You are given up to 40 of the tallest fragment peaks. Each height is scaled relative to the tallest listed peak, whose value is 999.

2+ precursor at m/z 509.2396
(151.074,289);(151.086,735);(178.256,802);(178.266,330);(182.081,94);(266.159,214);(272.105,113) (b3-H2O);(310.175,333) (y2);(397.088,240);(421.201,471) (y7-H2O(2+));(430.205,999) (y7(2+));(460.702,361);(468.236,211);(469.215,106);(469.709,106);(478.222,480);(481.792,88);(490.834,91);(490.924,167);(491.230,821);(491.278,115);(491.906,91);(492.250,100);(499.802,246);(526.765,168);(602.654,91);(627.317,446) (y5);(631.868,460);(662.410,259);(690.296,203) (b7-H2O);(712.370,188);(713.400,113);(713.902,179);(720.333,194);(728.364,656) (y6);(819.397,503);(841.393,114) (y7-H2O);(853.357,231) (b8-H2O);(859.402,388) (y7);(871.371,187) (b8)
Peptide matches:
1. GTMTGM(+15.99)LYK - 99%
PTMs: oxidation on M6 | Chemical formula: C43H72N10O14S2 | Calculated monoisotopic mass: 1016.4671 Da | Share of listed intensity explained: 35% | Bond coverage: 5 of 8 | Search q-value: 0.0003 | Precursor neutral mass: 1016.465 Da | Order not shown by the fragments: G1-T2, G5-L7

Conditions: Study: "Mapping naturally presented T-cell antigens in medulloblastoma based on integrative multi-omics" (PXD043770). Source species: Homo sapiens. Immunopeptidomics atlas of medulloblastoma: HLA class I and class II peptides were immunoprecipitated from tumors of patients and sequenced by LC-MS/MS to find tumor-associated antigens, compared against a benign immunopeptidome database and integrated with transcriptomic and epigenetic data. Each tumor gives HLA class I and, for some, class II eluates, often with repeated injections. Recorded for this sample: material: brain tumor tissue; clinical group: medulloblastoma; extract: HLA class I immunoprecipitation (W6/32). Sample preparation did not include digestion with a protease. Precursors were fragmented using CID; instrument: Orbitrap Fusion Lumos.